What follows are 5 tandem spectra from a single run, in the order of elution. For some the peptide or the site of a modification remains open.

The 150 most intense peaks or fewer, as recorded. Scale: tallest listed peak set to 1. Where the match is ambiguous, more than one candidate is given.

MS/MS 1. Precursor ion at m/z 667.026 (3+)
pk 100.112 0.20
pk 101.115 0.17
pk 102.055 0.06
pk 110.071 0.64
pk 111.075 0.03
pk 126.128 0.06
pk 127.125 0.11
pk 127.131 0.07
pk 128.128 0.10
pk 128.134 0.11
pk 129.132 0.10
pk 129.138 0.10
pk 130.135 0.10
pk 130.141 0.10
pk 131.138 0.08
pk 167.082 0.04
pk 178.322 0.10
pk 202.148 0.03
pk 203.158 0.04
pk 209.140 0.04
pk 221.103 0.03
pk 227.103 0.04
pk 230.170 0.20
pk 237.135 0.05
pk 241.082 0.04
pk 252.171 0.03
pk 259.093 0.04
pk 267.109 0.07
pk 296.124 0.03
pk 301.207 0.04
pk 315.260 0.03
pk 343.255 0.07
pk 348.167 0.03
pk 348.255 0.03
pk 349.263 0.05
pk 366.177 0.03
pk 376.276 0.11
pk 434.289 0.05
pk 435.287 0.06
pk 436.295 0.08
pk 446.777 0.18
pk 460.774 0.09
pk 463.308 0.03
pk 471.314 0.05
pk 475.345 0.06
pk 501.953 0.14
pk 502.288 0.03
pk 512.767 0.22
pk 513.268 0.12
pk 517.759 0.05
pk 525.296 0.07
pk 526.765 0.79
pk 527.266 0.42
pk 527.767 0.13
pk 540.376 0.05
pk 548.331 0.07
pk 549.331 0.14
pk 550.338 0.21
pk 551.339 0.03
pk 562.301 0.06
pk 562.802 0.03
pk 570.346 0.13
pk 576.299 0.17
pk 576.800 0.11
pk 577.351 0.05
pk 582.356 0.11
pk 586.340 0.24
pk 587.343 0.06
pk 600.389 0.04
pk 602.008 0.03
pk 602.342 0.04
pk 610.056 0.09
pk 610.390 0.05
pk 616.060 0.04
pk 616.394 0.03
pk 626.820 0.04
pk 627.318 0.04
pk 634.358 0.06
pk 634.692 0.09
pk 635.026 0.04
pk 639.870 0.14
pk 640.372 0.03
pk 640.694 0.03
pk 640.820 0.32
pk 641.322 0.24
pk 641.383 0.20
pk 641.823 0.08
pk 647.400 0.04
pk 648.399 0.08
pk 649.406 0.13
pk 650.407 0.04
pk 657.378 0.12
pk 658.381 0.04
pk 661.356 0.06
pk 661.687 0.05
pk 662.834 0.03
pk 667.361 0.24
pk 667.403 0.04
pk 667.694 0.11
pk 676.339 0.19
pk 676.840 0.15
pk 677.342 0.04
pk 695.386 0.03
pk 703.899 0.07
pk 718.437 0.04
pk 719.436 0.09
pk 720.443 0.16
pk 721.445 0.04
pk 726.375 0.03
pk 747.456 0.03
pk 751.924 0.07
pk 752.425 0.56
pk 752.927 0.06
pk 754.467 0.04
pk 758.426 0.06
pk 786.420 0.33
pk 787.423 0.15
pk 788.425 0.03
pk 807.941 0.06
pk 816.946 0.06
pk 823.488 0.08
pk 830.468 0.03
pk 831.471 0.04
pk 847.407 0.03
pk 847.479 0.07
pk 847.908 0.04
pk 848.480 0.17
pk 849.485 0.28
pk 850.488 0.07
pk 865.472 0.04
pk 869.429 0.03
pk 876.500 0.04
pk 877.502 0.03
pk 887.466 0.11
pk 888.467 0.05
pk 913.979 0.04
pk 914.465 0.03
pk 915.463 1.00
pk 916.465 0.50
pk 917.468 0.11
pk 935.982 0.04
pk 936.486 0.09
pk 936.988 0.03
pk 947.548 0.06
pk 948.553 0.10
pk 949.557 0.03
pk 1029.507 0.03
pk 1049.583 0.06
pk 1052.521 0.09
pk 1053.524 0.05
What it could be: {"[TMT6plex]-LQDAEEHVEAANSK[TMT6plex]": 0.75}
Assigned peaks:
m/z 376.276: y1 +K[TMT6plex]
m/z 463.308: y2 +S
m/z 577.351: y3 +N
m/z 343.255: b1 +[TMT6plex]-L
m/z 471.314: b2 +Q
m/z 586.340: b3 +D
m/z 657.378: b4 +A
m/z 786.420: b5 +E
m/z 915.463: b6 +E
m/z 1052.521: b7 +H
m/z 526.765: b7++
m/z 576.299: b8++ +V
m/z 640.820: b9++ +E
m/z 676.339: b10++ +A
m/z 662.834: y10-H2O++
m/z 517.759: b7-H2O++
m/z 315.260: a1
m/z 758.426: a5
m/z 887.466: a6
m/z 209.140: int. HV-CO
m/z 237.135: int. HV
m/z 241.082: int. EE-H2O
m/z 259.093: int. EE
m/z 267.109: int. EH
m/z 348.167: int. EHV-H2O
m/z 366.177: int. EHV
m/z 102.055: immonium E
m/z 110.071: immonium H
m/z 230.170: intact tag
m/z 126.128: reporter
m/z 127.125: reporter
m/z 127.131: reporter
m/z 128.128: reporter
m/z 128.134: reporter
m/z 129.132: reporter
m/z 129.138: reporter
m/z 130.135: reporter
m/z 130.141: reporter
m/z 131.138: reporter
m/z 111.075: immonium H isotope
m/z 527.266: b7++ isotope
m/z 527.767: b7++ 2nd isotope
m/z 576.800: b8++ isotope
m/z 587.343: b3 isotope
m/z 641.322: b9++ isotope
m/z 641.823: b9++ 2nd isotope
m/z 658.381: b4 isotope
m/z 676.840: b10++ isotope
m/z 677.342: b10++ 2nd isotope
m/z 787.423: b5 isotope
m/z 788.425: b5 2nd isotope
m/z 888.467: a6 isotope
m/z 916.465: b6 isotope
m/z 917.468: b6 2nd isotope
m/z 1053.524: b7 isotope

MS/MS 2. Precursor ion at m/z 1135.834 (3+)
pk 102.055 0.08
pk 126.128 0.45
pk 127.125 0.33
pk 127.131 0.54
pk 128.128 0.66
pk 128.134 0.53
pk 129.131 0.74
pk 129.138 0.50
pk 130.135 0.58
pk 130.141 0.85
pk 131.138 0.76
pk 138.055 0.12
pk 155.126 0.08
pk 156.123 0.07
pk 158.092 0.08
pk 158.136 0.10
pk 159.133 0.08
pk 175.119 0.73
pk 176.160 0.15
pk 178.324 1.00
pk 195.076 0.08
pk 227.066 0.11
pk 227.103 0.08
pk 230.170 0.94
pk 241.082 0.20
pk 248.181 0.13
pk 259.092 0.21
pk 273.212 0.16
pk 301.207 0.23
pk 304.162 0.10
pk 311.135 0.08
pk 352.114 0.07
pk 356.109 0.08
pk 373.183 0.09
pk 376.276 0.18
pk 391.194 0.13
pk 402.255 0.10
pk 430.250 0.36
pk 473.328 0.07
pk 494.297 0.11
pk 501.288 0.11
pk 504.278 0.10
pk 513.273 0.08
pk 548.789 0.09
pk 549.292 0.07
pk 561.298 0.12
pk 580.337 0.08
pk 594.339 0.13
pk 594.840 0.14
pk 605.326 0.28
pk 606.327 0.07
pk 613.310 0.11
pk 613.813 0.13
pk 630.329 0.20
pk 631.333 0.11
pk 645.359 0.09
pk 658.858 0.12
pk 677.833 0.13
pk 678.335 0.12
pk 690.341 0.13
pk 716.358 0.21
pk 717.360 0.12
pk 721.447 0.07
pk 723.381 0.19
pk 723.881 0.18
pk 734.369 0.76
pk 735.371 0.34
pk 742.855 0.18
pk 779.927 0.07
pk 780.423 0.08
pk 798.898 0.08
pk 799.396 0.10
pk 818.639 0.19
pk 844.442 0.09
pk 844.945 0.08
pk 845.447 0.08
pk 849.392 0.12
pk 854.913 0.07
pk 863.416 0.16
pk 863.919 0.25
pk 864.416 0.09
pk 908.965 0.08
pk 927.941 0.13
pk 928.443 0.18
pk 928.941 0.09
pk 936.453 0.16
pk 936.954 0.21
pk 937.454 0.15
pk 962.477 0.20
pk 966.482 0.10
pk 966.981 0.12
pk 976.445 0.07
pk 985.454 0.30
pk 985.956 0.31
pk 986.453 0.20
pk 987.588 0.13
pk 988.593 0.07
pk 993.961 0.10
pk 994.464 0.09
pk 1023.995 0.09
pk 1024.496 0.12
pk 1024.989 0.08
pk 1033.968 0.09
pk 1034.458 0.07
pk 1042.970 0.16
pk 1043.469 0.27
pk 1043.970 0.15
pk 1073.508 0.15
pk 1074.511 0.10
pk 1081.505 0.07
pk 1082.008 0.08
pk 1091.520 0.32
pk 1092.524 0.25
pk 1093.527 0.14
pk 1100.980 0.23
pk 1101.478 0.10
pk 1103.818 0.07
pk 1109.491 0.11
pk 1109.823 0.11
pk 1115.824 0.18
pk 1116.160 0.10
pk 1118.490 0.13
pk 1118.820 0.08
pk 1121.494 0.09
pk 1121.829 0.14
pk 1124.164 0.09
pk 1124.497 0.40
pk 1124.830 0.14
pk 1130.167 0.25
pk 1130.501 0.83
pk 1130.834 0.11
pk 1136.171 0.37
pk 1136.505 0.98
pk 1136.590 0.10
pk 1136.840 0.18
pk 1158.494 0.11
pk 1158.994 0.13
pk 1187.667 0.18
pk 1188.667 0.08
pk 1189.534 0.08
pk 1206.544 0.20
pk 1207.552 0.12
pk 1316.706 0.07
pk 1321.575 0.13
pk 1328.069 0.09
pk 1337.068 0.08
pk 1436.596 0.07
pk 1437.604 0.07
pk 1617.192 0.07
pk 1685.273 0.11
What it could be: {"[TMT6plex]-AEAEK[TMT6plex]AEEELEEDDDDELDETLSER + a calcium ion in place of two protons (+37.947 Da) (site open)": 0.90}
Assigned peaks:
m/z 175.119: y1 +R
m/z 304.162: y2 +E
m/z 391.194: y3 +S
m/z 504.278: y4 +L
m/z 605.326: y5 +T
m/z 734.369: y6 +E
m/z 849.392: y7 +D
m/z 962.477: y8 +L
m/z 1091.520: y9 +E
m/z 1206.544: y10 +D
m/z 1321.575: y11 +D
m/z 1436.596: y12 +D
m/z 301.207: b1 +[TMT6plex]-A
m/z 430.250: b2 +E
m/z 501.288: b3 +A
m/z 630.329: b4 +E
m/z 987.588: b5 +K[TMT6plex]
m/z 494.297: b5++
m/z 1187.667: b7 +AE
m/z 594.339: b7++
m/z 1316.706: b8 +E
m/z 658.858: b8++
m/z 723.381: b9++ +E
m/z 779.927: b10++ +L
m/z 863.416: b11++ +E[Cation:Ca]
m/z 927.941: b12++ +E
m/z 985.454: b13++ +D
m/z 1042.970: b14++ +D
m/z 158.092: y1-NH3
m/z 373.183: y3-H2O
m/z 716.358: y6-H2O
m/z 1073.508: y9-H2O
m/z 976.445: b13-H2O++
m/z 1033.968: b14-H2O++
m/z 273.212: a1
m/z 402.255: a2
m/z 1130.167: prec-NH3+++
m/z 241.082: int. EE-H2O
m/z 259.092: int. EE
m/z 102.055: immonium E
m/z 230.170: intact tag
m/z 126.128: reporter
m/z 127.125: reporter
m/z 127.131: reporter
m/z 128.128: reporter
m/z 128.134: reporter
m/z 129.131: reporter
m/z 129.138: reporter
m/z 130.135: reporter
m/z 130.141: reporter
m/z 131.138: reporter
m/z 594.840: b7++ isotope
m/z 606.327: y5 isotope
m/z 631.333: b4 isotope
m/z 717.360: y6-H2O isotope
m/z 723.881: b9++ isotope
m/z 735.371: y6 isotope
m/z 780.423: b10++ isotope
m/z 863.919: b11++ isotope
m/z 864.416: b11++ 2nd isotope
m/z 928.443: b12++ isotope
m/z 928.941: b12++ 2nd isotope
m/z 985.956: b13++ isotope
m/z 986.453: b13++ 2nd isotope
m/z 988.593: b5 isotope
m/z 1043.469: b14++ isotope
m/z 1043.970: b14++ 2nd isotope
m/z 1074.511: y9-H2O isotope
m/z 1092.524: y9 isotope
m/z 1093.527: y9 2nd isotope
m/z 1130.501: prec-NH3+++ isotope
m/z 1130.834: prec-NH3+++ 2nd isotope
m/z 1188.667: b7 isotope
m/z 1207.552: y10 isotope
m/z 1437.604: y12 isotope

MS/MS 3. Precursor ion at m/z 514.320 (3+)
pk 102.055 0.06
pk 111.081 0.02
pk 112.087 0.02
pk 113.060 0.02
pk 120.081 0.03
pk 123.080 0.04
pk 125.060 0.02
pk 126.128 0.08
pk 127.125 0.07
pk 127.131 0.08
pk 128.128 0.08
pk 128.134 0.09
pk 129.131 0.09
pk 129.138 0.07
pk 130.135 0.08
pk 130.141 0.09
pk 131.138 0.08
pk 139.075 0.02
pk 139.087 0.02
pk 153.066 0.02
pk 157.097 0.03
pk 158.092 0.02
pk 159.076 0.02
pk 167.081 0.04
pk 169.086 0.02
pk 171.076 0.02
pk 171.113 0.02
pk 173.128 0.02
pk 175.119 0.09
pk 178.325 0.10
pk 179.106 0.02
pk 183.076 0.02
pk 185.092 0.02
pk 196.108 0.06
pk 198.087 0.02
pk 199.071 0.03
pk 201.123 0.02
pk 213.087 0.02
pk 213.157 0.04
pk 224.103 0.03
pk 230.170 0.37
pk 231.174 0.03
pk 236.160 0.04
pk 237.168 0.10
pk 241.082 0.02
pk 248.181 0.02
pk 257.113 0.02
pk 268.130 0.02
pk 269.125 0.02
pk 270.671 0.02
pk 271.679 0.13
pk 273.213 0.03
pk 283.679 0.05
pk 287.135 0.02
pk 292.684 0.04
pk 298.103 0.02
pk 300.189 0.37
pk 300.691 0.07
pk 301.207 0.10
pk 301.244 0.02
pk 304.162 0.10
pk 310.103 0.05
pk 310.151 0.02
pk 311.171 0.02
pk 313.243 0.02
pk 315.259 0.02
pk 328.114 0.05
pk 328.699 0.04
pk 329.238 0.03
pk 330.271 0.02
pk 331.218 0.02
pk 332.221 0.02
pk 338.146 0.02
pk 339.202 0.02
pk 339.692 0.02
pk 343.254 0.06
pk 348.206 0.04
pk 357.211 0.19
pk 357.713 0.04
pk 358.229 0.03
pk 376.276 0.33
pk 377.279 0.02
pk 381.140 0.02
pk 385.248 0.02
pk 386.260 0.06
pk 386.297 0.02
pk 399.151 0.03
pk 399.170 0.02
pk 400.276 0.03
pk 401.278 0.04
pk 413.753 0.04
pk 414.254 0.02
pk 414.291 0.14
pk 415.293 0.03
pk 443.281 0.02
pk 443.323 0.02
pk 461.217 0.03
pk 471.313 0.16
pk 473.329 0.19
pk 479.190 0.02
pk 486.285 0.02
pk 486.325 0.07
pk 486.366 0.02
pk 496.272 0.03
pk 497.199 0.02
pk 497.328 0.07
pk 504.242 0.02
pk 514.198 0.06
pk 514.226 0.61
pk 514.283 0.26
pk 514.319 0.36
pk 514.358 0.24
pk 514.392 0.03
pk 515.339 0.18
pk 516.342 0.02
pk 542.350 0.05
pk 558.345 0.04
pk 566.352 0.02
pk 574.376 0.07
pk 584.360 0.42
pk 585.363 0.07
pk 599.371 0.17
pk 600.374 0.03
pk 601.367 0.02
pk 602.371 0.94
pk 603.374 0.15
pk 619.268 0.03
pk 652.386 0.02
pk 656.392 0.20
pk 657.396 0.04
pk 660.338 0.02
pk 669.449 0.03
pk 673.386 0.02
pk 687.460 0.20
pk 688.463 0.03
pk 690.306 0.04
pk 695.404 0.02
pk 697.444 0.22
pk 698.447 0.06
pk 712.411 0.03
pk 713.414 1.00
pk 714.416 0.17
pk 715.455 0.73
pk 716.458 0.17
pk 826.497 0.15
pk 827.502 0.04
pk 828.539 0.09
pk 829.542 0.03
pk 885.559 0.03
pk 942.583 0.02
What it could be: {"[TMT6plex]-AITSLLGGGS[Dehydrated]PK[TMT6plex]": 0.90}
Formula: C64[13C]8H123N15[15N]2O19
Calculated mass: 1539.9390 Da
Bonds covered: 10 of 11
Assigned peaks:
m/z 376.276: y1 +K[TMT6plex]
m/z 473.329: y2 +P
m/z 237.168: y2++
m/z 542.350: y3 +S[Dehydrated]
m/z 271.679: y3++
m/z 599.371: y4 +G
m/z 300.189: y4++
m/z 656.392: y5 +G
m/z 328.699: y5++
m/z 713.414: y6 +G
m/z 357.211: y6++
m/z 826.497: y7 +L
m/z 413.753: y7++
m/z 414.254: y11+++
m/z 301.207: b1 +[TMT6plex]-A
m/z 414.291: b2 +I
m/z 602.371: b4 +TS
m/z 715.455: b5 +L
m/z 828.539: b6 +L
m/z 885.559: b7 +G
m/z 942.583: b8 +G
m/z 695.404: y6-H2O
m/z 348.206: y6-H2O++
m/z 497.328: b3-H2O
m/z 584.360: b4-H2O
m/z 697.444: b5-H2O
m/z 273.213: a1
m/z 386.297: a2
m/z 574.376: a4
m/z 687.460: a5
m/z 514.319: prec+++
m/z 139.087: int. S[Dehydrated]P-CO
m/z 167.081: int. S[Dehydrated]P
m/z 171.113: int. LG
m/z 173.128: int. SL-CO
m/z 201.123: int. SL
m/z 224.103: int. GS[Dehydrated]P
m/z 230.170: intact tag
m/z 126.128: reporter
m/z 127.125: reporter
m/z 127.131: reporter
m/z 128.128: reporter
m/z 128.134: reporter
m/z 129.131: reporter
m/z 129.138: reporter
m/z 130.135: reporter
m/z 130.141: reporter
m/z 131.138: reporter
m/z 231.174: intact tag isotope
m/z 300.691: y4++ isotope
m/z 357.713: y6++ isotope
m/z 377.279: y1 isotope
m/z 415.293: b2 isotope
m/z 585.363: b4-H2O isotope
m/z 600.374: y4 isotope
m/z 603.374: b4 isotope
m/z 657.396: y5 isotope
m/z 688.463: a5 isotope
m/z 698.447: b5-H2O isotope
m/z 714.416: y6 isotope
m/z 716.458: b5 isotope
m/z 827.502: y7 isotope
m/z 829.542: b6 isotope

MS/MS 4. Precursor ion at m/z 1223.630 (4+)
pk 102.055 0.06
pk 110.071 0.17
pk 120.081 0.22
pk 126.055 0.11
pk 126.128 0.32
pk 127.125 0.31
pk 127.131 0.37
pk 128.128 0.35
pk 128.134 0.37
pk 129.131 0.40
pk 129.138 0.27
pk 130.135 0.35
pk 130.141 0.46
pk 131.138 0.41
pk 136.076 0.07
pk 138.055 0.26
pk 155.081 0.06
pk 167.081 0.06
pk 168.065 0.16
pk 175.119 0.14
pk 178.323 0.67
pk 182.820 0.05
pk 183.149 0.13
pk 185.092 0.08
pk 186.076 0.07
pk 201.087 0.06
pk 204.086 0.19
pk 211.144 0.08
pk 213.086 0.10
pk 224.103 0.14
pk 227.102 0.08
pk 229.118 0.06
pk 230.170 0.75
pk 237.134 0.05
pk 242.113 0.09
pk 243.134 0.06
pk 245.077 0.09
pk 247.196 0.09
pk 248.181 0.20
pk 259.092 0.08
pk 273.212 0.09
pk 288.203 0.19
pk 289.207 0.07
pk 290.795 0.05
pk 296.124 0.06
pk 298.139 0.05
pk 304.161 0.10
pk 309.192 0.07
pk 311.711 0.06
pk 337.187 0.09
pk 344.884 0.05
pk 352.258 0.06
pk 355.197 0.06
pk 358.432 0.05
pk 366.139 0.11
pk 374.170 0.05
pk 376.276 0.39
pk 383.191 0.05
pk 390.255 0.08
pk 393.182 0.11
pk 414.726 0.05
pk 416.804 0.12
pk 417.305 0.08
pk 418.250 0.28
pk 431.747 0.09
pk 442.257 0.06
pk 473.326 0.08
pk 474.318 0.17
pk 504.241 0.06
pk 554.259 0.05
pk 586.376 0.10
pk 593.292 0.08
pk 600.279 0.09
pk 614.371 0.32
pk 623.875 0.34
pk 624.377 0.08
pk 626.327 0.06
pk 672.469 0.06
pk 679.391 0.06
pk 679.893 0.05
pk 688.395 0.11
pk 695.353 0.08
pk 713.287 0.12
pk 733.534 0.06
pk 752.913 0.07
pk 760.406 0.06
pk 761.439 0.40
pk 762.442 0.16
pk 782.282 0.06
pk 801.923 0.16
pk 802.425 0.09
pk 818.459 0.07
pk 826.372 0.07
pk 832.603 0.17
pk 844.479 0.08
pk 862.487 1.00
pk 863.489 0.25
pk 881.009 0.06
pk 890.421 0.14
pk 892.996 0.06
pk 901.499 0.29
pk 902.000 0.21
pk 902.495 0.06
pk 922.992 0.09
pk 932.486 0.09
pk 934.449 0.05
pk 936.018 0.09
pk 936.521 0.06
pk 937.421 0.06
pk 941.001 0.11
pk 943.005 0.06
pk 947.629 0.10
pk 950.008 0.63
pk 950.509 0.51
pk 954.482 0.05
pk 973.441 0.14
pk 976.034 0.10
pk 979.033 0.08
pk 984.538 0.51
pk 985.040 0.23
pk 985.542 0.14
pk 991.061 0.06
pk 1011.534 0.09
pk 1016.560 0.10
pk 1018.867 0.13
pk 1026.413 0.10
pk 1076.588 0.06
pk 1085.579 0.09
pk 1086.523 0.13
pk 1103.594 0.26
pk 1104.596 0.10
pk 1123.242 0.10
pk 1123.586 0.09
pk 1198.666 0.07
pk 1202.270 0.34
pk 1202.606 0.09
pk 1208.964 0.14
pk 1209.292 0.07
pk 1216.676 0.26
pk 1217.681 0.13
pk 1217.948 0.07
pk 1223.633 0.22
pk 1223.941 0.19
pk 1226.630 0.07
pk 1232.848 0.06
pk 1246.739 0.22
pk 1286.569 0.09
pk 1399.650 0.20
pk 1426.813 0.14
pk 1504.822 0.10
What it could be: {"[TMT6plex]-STPVFTPGSLPIPSQPEFSHDIFIPS[Phospho]PSLEEPSDDVK[TMT6plex]K[TMT6plex] via the M+2 peak": 0.85}
Formula: C212[13C]12H346N46[15N]3O70P
Calculated mass: 4888.5072 Da
Bonds covered: 16 of 37
Assigned peaks:
m/z 376.276: y1 +K[TMT6plex]
m/z 733.534: y2 +K[TMT6plex]
m/z 832.603: y3 +V
m/z 416.804: y3++
m/z 947.629: y4 +D
m/z 474.318: y4++
m/z 1246.739: y7 +PSD
m/z 623.875: y7++
m/z 688.395: y8++ +E
m/z 1504.822: y9 +E
m/z 752.913: y9++
m/z 901.499: y12++ +PSL
m/z 418.250: b2 +[TMT6plex]-ST
m/z 614.371: b4 +PV
m/z 761.439: b5 +F
m/z 862.487: b6 +T
m/z 1016.560: b8 +PG
m/z 1103.594: b9 +S
m/z 1216.676: b10 +L
m/z 1426.813: b12 +PI
m/z 679.391: y8-H2O++
m/z 936.018: y13-H3PO4++
m/z 984.538: y14-H3PO4++
m/z 844.479: b6-H2O
m/z 1085.579: b9-H2O
m/z 1198.666: b10-H2O
m/z 390.255: a2
m/z 586.376: a4
m/z 155.081: int. PG
m/z 167.081: int. PS-H2O
m/z 183.149: int. LP-CO
m/z 185.092: int. PS
m/z 211.144: int. LP
m/z 224.103: int. PGS-H2O
m/z 227.102: int. PE
m/z 229.118: int. DI
m/z 242.113: int. PGS
m/z 243.134: int. LE
m/z 259.092: int. EE
m/z 355.197: int. PGSL
m/z 374.170: int. PEF
m/z 713.287: int. PEFSHD
m/z 102.055: immonium E
m/z 110.071: immonium H
m/z 120.081: immonium F
m/z 230.170: intact tag
m/z 126.128: reporter
m/z 127.125: reporter
m/z 127.131: reporter
m/z 128.128: reporter
m/z 128.134: reporter
m/z 129.131: reporter
m/z 129.138: reporter
m/z 130.135: reporter
m/z 130.141: reporter
m/z 131.138: reporter
m/z 417.305: y3++ isotope
m/z 624.377: y7++ isotope
m/z 679.893: y8-H2O++ isotope
m/z 762.442: b5 isotope
m/z 863.489: b6 isotope
m/z 902.000: y12++ isotope
m/z 902.495: y12++ 2nd isotope
m/z 936.521: y13-H3PO4++ isotope
m/z 985.040: y14-H3PO4++ isotope
m/z 985.542: y14-H3PO4++ 2nd isotope
m/z 1104.596: b9 isotope
m/z 1217.681: b10 isotope

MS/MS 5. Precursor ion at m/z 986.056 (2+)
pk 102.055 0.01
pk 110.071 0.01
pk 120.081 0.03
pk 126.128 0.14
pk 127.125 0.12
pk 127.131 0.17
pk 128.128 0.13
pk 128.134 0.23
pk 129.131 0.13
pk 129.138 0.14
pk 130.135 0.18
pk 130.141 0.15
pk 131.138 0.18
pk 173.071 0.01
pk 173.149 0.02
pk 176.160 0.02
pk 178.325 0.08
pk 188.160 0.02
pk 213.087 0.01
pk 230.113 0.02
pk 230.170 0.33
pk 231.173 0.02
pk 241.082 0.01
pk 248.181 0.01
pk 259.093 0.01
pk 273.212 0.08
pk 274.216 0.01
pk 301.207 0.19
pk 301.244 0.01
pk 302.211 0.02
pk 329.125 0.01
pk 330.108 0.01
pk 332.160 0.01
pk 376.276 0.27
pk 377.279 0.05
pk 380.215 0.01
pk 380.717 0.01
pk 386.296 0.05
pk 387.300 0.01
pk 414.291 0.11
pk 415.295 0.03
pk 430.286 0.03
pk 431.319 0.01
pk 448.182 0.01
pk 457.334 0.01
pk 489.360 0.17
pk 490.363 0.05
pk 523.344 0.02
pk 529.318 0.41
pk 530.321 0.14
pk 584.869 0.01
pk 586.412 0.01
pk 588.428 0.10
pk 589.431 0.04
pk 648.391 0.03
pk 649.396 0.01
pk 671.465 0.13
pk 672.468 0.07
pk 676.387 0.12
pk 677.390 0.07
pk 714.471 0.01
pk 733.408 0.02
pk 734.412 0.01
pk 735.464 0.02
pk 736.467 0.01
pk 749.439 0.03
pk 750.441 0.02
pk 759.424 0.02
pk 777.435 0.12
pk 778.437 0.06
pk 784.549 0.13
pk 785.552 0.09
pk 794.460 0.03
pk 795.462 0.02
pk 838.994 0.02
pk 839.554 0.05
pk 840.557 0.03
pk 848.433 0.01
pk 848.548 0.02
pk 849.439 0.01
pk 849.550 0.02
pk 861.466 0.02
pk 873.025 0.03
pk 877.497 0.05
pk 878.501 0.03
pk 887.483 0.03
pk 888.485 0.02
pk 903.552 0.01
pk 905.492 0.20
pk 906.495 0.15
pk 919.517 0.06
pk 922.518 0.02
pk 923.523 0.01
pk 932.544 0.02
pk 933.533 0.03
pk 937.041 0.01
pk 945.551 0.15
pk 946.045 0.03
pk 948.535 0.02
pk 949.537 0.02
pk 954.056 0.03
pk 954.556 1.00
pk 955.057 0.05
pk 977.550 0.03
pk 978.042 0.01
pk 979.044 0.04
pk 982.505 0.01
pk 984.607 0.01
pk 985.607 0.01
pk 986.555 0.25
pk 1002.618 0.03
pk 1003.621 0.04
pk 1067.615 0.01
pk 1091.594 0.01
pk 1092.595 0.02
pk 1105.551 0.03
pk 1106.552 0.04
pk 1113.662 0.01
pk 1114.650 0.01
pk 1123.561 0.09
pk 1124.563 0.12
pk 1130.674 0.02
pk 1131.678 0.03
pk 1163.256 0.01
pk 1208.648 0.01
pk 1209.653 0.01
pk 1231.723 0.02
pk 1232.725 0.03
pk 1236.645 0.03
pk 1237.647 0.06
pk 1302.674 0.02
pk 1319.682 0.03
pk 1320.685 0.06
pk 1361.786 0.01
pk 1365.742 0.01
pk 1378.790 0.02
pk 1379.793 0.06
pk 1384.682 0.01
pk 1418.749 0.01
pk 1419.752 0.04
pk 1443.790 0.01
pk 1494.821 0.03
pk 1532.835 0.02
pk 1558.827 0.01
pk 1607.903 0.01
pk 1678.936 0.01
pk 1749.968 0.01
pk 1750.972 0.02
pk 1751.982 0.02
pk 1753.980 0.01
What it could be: {"[TMT6plex]-ALDFTQW[Dioxidation]LM[Oxidation]VLK[TMT6plex]": 0.90}
Formula: C86[13C]8H149N17[15N]2O24S
Calculated mass: 1970.0953 Da
Bonds covered: 11 of 11
Assigned peaks:
m/z 376.276: y1 +K[TMT6plex]
m/z 489.360: y2 +L
m/z 588.428: y3 +V
m/z 735.464: y4 +M[Oxidation]
m/z 848.548: y5 +L
m/z 301.207: b1 +[TMT6plex]-A
m/z 414.291: b2 +L
m/z 529.318: b3 +D
m/z 676.387: b4 +F
m/z 777.435: b5 +T
m/z 905.492: b6 +Q
m/z 1123.561: b7 +W[Dioxidation]
m/z 1236.645: b8 +L
m/z 671.465: y4-CH4SO
m/z 784.549: y5-CH4SO
m/z 1002.618: y6-CH4SO
m/z 1130.674: y7-CH4SO
m/z 1231.723: y8-CH4SO
m/z 1378.790: y9-CH4SO
m/z 759.424: b5-H2O
m/z 887.483: b6-H2O
m/z 1105.551: b7-H2O
m/z 1319.682: b9-CH4SO
m/z 1418.749: b10-CH4SO
m/z 273.212: a1
m/z 386.296: a2
m/z 648.391: a4
m/z 749.439: a5
m/z 877.497: a6
m/z 1208.648: a8
m/z 954.056: prec-CH4SO++
m/z 977.550: prec-NH3++
m/z 448.182: int. TQW[Dioxidation]
m/z 120.081: immonium F
m/z 230.170: intact tag
m/z 126.128: reporter
m/z 127.125: reporter
m/z 127.131: reporter
m/z 128.128: reporter
m/z 128.134: reporter
m/z 129.131: reporter
m/z 129.138: reporter
m/z 130.135: reporter
m/z 130.141: reporter
m/z 131.138: reporter
m/z 231.173: intact tag isotope
m/z 274.216: a1 isotope
m/z 302.211: b1 isotope
m/z 377.279: y1 isotope
m/z 387.300: a2 isotope
m/z 415.295: b2 isotope
m/z 490.363: y2 isotope
m/z 530.321: b3 isotope
m/z 589.431: y3 isotope
m/z 649.396: a4 isotope
m/z 672.468: y4-CH4SO isotope
m/z 677.390: b4 isotope
m/z 736.467: y4 isotope
m/z 750.441: a5 isotope
m/z 778.437: b5 isotope
m/z 785.552: y5-CH4SO isotope
m/z 849.550: y5 isotope
m/z 878.501: a6 isotope
m/z 888.485: b6-H2O isotope
m/z 906.495: b6 isotope
m/z 1106.552: b7-H2O isotope
m/z 1124.563: b7 isotope
m/z 1209.653: a8 isotope

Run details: Biological source: Mus musculus. The digesting enzyme was trypsin. Data acquired on Orbitrap Fusion Lumos.